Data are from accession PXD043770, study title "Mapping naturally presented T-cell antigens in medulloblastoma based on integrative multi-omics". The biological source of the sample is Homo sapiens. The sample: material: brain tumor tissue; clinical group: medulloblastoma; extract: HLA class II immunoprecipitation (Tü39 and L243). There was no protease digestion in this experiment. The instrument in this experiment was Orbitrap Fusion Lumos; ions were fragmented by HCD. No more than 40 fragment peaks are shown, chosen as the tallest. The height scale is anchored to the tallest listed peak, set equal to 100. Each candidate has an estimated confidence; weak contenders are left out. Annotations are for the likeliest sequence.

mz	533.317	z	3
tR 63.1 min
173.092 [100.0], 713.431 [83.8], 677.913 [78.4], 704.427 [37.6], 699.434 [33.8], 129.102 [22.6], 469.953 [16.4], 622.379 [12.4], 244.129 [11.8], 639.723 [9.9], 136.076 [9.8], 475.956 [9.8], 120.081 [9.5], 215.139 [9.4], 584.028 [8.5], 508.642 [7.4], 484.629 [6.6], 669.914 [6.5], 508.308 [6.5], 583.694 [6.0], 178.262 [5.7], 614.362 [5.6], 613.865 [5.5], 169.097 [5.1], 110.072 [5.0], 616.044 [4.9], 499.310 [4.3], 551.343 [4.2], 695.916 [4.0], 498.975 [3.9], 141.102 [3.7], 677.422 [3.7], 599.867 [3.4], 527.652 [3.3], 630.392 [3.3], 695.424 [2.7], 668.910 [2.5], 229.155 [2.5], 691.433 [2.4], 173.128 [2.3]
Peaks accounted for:
173.09 y2 +PG
244.13 y3 +A
691.43 y13(2+)
613.87 b11(2+)
677.91 b12(2+) +K
713.43 b13(2+) +A
668.91 b12-18(2+)
704.43 b13-18(2+)
141.10 int(AP-28)
169.10 int(AP)
614.36 b11(2+) M+1
Top candidate: (ac)-SSLIRRVISTAKAPG (0.90)
PTMs: acetylation on the N-terminus; Chemical formula: C69H124N22O21; Calculated monoisotopic mass: 1596.9311 Da; Explained intensity: 60%; Bonds covered: 4 of 14; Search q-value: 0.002; Neutral mass: 1596.929 Da; Order not shown by the fragments: S1-S2, L3-A11, P14-G15